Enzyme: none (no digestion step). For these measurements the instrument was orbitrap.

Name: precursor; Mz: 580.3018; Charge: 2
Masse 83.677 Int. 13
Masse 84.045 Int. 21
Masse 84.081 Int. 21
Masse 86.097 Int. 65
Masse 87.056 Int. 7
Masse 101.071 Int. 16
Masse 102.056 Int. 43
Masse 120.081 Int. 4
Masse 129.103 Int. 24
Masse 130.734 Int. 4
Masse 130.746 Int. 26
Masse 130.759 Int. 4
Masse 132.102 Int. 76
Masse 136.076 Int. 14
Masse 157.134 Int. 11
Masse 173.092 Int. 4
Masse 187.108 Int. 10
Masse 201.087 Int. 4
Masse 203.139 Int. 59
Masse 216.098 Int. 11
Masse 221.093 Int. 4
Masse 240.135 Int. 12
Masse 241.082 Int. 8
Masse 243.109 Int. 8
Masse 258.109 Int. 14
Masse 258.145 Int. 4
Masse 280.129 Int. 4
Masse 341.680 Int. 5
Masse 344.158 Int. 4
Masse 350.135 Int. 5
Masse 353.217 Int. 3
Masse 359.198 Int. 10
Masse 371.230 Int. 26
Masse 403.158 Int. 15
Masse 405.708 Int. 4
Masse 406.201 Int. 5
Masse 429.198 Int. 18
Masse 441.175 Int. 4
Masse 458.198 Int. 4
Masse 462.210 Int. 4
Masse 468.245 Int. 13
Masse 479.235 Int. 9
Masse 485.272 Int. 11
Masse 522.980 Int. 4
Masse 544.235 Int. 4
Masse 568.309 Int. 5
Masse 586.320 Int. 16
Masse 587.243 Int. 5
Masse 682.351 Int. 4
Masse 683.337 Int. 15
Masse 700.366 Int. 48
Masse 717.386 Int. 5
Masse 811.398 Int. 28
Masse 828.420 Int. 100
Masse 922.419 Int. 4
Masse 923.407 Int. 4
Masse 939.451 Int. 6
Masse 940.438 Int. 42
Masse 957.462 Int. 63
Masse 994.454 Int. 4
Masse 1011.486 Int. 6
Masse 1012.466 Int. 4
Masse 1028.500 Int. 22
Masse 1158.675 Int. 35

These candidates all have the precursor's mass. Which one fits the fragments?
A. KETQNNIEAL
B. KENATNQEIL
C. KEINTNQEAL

Option C. b and y ions matched to peaks: 8 for A, 4 for B and 11 for C.

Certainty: confident, 99%
Peaks accounted for: b(7) at 828.420; y(1) at 132.102; Imm-L/I at 86.097; b(8) at 957.462; y(2) at 203.139; b(6) at 700.366; Imm-E at 102.056; b(8)-NH3 at 940.438; b(7)-NH3 at 811.398; b(3) at 371.230; b(9) at 1028.500; Imm-K-NH3 at 84.081; Imm-E-H2O at 84.045; b(5) at 586.320; Imm-Q at 101.071; b(6)-NH3 at 683.337; int. QE at 258.109; b(4)-NH3 at 468.245; b(2)-H2O at 240.135; int. NT at 216.098; b(4) at 485.272; b(8)++ at 479.235; int. NQ at 243.109; Imm-N at 87.056; b(9)-NH3 at 1011.486; b(8)-H2O at 939.451; b(7)-NH3++ at 406.201; b(5)-H2O at 568.309; b(6)-H2O++ at 341.680; int. NTNQ at 458.198; b(6)-H2O at 682.351; int. EA-CO at 173.092; int. EA at 201.087; int. TNQ at 344.158; b(7)-H2O++ at 405.708; b(2) at 258.145; b(3)-H2O at 353.217